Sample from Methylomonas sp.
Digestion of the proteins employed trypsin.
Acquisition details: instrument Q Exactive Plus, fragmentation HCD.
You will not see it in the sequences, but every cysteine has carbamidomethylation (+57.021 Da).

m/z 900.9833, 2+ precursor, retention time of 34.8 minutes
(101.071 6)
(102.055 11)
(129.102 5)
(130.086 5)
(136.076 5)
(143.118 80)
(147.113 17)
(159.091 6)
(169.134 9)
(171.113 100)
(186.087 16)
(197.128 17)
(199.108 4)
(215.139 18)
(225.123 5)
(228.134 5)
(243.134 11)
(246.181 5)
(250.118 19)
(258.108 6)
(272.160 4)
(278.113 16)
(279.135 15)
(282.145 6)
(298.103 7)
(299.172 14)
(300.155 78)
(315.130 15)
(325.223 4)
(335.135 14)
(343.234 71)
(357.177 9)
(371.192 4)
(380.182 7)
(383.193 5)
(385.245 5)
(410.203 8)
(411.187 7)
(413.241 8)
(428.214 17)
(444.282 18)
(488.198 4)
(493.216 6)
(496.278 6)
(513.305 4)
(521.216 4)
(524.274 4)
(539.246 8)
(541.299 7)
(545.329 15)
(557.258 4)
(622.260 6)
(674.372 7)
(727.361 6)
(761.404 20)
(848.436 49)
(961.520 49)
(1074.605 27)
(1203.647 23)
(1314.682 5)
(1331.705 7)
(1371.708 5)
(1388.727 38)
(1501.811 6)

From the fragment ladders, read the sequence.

Precursor m/z 900.9833 at 2+ works out to 1799.952 Da neutral mass.

The y ladder begins at 19.018 (water plus a proton) and is read from the C-terminus:
y1 147.113: +128.095 = K
y2 246.181: +99.068 = V
y3 343.234: +97.053 = P
y4 444.282: +101.048 = T
y5 545.329: +101.047 = T
y6 674.372: +129.043 = E
y7 761.404: +87.032 = S
y8 848.436: +87.032 = S
y9 961.520: +113.084 = L/I
y10 1074.605: +113.085 = L/I
y11 1203.647: +129.042 = E
y12 1331.705: +128.058 = Q
y13 1388.727: +57.022 = G
y14 1501.811: +113.084 = L/I
Whole peptide (MH+) minus the last y ion: 299.15 = possibly L/I + W

Take a proton (1.007) as the start and read the b series from the N-terminus:
b2 171.113: +170.106 = possibly A + V, or G + L/I
b3 300.155: +129.042 = E
b4 413.241: +113.086 = L/I
b? 727.361: +314.120 = possibly Q + W

Putting the steps together: [170.106]ELGQELLSSETTPVK. This is not a full sequence. Each L may be isoleucine.

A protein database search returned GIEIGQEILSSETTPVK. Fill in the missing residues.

170.106 Da is GI, whose residues add up to 170.106.
Peptide mass: 1799.952 Da (calculated).

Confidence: 99%
What each peak is: {"y1": 147.113, "y2": 246.181, "y3": 343.234, "y4": 444.282, "y5": 545.329, "y6": 674.372, "y7": 761.404, "y8": 848.436, "y9": 961.520, "y10": 1074.605, "y11": 1203.647, "y12": 1331.705, "y13": 1388.727, "y14": 1501.811, "b2": 171.113, "b3": 300.155, "b4": 413.241, "b7": 727.361, "y1-H2O": 129.102, "y1-NH3": 130.086, "y3-H2O": 325.223, "y12-NH3": 1314.682, "y13-NH3": 1371.708, "b3-H2O": 282.145, "a2": 143.118, "a3": 272.160, "a4": 385.245, "int PV-CO": 169.134, "int GQ": 186.087, "int PV": 197.128, "int TP": 199.108, "int IE-CO": 215.139, "int IE-H2O": 225.123, "int IE": 243.134, "int QE": 258.108, "int IGQ": 299.172, "int GQE": 315.130, "int QEI": 371.192, "int EIGQ": 428.214, "imm(Q)": 101.071, "imm(E)": 102.055}